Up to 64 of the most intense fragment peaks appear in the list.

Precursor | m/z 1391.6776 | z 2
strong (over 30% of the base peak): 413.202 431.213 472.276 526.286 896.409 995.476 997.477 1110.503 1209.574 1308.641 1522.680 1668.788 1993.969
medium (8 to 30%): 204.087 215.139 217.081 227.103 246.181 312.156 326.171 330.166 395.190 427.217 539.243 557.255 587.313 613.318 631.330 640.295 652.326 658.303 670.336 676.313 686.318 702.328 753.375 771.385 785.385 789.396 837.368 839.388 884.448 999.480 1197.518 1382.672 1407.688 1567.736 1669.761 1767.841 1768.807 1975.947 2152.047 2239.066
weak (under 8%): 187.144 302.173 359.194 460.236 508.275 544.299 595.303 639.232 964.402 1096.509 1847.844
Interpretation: DTLTISGTPEVTC(cam)VVVDVGHDDPEVK
Estimated probability: 99%
Modified residues: carbamidomethylation on C13
Formula: C118H192N30O45S
Monoisotopic mass: 2781.3379 Da
Precursor error: +1.0 ppm
Matched intensity: 76%
From protein: Ig-like domain-containing protein (A0A3Q1M3L6)
Protein positions: 155-180
Taxon: Bos taurus
Observed mass: 2781.341 Da
Order not shown by the fragments: D1-T2, G7-T8, P9-E10, C13-V14, P23-E24, V25-K26
Matched peaks: y2 (246.181); y4 (472.276); y6 (702.328); y7 (839.388); y8 (896.409); y9 (995.476); y10 (1110.503); y11 (1209.574); y12 (1308.641); y14 (1567.736); y15 (1668.788); y16 (1767.841); y18 (1993.969); y18++ (997.477); y21 (2239.066); b2 (217.081); b3 (330.166); b4 (431.213); b5 (544.299); b6 (631.330); b8 (789.396); y18-H2O (1975.947); b3-H2O (312.156); b4-H2O (413.202); b5-H2O (526.286); b6-H2O (613.318); b7-H2O (670.336); b8-H2O (771.385); a3 (302.173); prec-H2O++ (1382.672); int TL-CO (187.144); int TL (215.139); int PE (227.103); int PEV (326.171); int TISG (359.194); int TPEV (427.217); int PEVTC(cam)V (686.318)

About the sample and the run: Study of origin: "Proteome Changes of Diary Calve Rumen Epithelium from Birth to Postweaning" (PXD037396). The origin of the sample is Bos taurus. Sample conditions: strain: Holstein; material: rumen epithelium. Digestion was done with trypsin. Acquisition details: instrument Q Exactive HF, fragmentation HCD.